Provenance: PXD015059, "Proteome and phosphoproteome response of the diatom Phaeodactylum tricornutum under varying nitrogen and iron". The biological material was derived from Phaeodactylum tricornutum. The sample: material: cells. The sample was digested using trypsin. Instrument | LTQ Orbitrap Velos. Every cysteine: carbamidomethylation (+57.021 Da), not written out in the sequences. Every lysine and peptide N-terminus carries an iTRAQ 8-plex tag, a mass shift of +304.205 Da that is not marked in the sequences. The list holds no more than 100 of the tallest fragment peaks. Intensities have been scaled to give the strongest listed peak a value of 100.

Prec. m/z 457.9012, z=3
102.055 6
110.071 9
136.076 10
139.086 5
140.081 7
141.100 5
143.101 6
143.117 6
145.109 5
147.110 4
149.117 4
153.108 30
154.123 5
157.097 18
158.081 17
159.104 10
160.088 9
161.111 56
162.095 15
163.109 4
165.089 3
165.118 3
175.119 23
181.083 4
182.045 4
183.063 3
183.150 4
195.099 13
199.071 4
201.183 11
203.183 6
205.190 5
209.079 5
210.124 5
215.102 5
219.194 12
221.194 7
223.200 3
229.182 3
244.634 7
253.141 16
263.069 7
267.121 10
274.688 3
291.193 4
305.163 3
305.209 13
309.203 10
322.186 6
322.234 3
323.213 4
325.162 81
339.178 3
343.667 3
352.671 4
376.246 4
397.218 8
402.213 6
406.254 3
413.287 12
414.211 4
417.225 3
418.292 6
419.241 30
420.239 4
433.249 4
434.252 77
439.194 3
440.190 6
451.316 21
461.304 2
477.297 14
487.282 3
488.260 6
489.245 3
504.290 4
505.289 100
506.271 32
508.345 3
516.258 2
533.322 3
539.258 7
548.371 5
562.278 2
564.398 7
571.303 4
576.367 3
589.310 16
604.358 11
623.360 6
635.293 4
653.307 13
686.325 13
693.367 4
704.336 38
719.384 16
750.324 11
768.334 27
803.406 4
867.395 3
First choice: Q[Deamidated]AVDM[Oxidation]SPFR (secure)
PTMs: deamidation on Q1 and oxidation on M5
Chemical formula: C52[13C]7H94N15[15N]O19S
Precursor mass error: +0.8 ppm
Share of listed intensity explained: 44%
Cleavages seen: 8 of 8
Organism: Phaeodactylum tricornutum
Precursor neutral mass: 1370.682 Da
Order taken from the database: none
Peak labels:
m/z 175.12: y1
m/z 322.19: y2
m/z 419.24: y3
m/z 210.12: y3^2
m/z 506.27: y4
m/z 653.31: y5
m/z 768.33: y6
m/z 867.40: y7
m/z 434.25: b1
m/z 505.29: b2
m/z 604.36: b3
m/z 719.38: b4
m/z 305.16: y2-17
m/z 402.21: y3-17
m/z 489.25: y4-17
m/z 244.63: y4-18^2
m/z 589.31: y5-64
m/z 635.29: y5-18
m/z 704.34: y6-64
m/z 750.32: y6-18
m/z 803.41: y7-64
m/z 487.28: b2-18
m/z 488.26: b2-17
m/z 406.25: a1
m/z 477.30: a2
m/z 576.37: a3
m/z 305.21: whole tag